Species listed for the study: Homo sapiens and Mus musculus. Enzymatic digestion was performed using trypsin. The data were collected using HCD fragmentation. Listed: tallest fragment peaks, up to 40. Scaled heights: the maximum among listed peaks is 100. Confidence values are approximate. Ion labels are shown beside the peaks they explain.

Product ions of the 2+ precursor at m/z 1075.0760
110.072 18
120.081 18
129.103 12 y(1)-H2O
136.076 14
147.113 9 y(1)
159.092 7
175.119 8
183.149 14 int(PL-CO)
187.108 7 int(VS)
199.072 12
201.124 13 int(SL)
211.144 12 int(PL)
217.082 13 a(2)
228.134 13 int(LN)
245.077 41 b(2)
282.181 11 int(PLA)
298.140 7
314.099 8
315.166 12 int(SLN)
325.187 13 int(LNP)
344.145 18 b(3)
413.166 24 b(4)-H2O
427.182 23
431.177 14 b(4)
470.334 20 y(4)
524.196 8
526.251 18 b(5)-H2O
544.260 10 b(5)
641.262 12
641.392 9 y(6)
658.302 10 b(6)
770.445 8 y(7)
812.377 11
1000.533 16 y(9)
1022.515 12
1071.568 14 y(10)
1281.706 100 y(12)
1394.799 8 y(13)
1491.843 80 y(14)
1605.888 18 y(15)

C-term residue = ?
Lysine [K].

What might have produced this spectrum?
N[+0.9840]EVSLNPLPLATEEGNPLLK
Assignment confidence: firm